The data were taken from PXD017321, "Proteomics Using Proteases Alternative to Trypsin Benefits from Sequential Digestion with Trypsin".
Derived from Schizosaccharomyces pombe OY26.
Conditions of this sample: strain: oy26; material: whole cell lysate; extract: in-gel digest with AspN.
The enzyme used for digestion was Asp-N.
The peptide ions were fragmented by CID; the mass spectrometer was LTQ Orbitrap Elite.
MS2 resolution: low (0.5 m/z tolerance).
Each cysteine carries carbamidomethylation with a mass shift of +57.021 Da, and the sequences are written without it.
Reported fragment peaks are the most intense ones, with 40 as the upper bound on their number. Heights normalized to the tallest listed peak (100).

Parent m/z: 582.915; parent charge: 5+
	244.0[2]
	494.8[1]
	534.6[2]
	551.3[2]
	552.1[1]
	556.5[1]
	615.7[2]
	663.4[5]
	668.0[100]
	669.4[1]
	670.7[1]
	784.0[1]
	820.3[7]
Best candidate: DQPITLVVTKKDGSVVEIPCKHTMSK
Posterior probability: 0.60
Annotated peaks:
	244.0[2] [b2]
	494.8[1] [unassigned]
	534.6[2] [unassigned]
	551.3[2] [y9^2]
	552.1[1] [unassigned]
	556.5[1] [unassigned]
	615.7[2] [y10^2]
	663.4[5] [unassigned]
	668.0[100] [b6 or b19-18^3]
	669.4[1] [unassigned]
	670.7[1] [unassigned]
	784.0[1] [unassigned]
	820.3[7] [unassigned]